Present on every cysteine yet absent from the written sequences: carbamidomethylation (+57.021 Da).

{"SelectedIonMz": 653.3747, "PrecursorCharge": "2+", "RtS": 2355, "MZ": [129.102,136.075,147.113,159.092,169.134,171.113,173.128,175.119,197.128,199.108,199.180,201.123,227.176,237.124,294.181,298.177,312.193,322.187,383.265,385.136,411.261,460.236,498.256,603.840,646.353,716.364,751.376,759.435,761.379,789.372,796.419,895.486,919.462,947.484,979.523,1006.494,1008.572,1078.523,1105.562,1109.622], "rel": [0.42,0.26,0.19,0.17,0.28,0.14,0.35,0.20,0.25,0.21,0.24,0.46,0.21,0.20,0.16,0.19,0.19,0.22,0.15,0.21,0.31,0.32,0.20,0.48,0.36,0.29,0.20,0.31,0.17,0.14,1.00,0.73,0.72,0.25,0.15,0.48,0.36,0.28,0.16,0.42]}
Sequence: VPTLVGAAVTYSK (prob. 99%)
PTMs: none
Cleavages seen: 7 of 12
Measured neutral mass: 1304.735 Da
Order taken from the database: G6-V9, T10-S12
Peak identities: 129.102 y1-H2O+, 136.075 imm(Y), 147.113 y1+, 169.134 a2+, 197.128 b2+, 294.181 PTL-H2O internal, 298.177 b3+, 312.193 PTL internal, 383.265 a4+, 411.261 b4+, 498.256 y4+, 603.840 y12++, 796.419 y8+, 895.486 y9+, 1008.572 y10+, 1109.622 y11+

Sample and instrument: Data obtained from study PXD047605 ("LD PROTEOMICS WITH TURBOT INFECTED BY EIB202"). Sample organism: Scophthalmus maximus. Experimental condition: material: liver lipid droplets; time: 48 hours post-injection; treatment: PBS injection (control). enzyme=trypsin. The instrument in this experiment was Q Exactive HF; ions were fragmented by HCD.